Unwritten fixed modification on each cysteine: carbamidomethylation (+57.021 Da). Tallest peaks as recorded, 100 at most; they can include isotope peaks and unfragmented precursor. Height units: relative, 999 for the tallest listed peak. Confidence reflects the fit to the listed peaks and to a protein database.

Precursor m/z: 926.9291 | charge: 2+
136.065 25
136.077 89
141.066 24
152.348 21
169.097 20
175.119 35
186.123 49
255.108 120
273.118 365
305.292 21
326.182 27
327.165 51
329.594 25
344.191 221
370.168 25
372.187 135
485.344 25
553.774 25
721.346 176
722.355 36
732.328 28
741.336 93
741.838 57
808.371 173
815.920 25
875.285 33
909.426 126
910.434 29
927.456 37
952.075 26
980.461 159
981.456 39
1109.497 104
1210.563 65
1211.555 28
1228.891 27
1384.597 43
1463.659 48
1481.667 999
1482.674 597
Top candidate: ASNVPSSTEATSPTSSSSR
Assignment confidence: confident
Modified residues: none
Theoretical neutral mass: 1851.8446 Da
Share of listed intensity explained: 84%
Cleavages seen: 9 of 18
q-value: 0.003
Protein match: Uncharacterized protein (PHATRDRAFT_31367, B7GEN5)
Species: Phaeodactylum tricornutum
Measured neutral mass: 1851.844 Da
Specificity: one end was not made by the enzyme
Residues the ladder does not order: A1-N3, P5-S7, P13-S18
Annotation:
y1	175.119
y7	721.346
y8	808.371
y9	909.426
y10	980.461
y11	1109.497
y12	1210.563
y15	1481.667
y15^2+	741.336
b3	273.118
b4	372.187
y15-18	1463.659
y15-18^2+	732.328
b2-18	141.066
b3-18	255.108
a4	344.191
y7 M+1	722.355
y15^2+ M+1	741.838
y9 M+1	910.434
y15 M+1	1482.674

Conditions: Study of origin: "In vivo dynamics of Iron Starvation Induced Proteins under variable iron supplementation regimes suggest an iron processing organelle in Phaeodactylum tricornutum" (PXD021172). The sample is from Phaeodactylum tricornutum. Sample conditions: material: cells. Cleaved with trypsin. Which instrument? Q Exactive Plus.